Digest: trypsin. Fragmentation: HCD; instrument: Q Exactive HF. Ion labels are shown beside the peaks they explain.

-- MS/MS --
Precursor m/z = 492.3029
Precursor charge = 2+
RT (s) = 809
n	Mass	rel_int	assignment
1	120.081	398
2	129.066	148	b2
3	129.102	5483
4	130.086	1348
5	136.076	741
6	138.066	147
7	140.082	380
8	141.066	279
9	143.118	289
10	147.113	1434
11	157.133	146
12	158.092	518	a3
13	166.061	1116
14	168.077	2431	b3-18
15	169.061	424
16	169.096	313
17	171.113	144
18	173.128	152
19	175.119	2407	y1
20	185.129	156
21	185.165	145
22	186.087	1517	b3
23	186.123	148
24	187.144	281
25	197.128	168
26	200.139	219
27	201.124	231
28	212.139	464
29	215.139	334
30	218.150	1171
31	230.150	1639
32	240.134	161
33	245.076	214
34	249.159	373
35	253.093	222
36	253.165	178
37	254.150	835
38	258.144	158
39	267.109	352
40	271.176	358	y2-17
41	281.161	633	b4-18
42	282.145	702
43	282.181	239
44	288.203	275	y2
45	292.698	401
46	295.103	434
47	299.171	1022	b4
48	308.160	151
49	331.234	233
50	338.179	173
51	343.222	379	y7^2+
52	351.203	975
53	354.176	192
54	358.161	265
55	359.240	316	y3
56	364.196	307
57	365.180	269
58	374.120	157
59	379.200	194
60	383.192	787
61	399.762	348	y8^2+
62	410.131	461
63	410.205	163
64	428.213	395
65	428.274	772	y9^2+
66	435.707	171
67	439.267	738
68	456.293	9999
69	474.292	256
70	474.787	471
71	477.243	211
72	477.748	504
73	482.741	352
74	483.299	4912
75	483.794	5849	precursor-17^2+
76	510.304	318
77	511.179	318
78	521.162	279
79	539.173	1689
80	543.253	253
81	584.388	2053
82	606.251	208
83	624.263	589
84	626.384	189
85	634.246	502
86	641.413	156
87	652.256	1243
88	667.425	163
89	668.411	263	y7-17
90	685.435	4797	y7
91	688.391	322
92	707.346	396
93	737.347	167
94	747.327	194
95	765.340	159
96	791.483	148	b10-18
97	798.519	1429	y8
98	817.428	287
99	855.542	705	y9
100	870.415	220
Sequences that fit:
- AGGLALAAALR (prob. 99%)
Formula: C43H78N14O12
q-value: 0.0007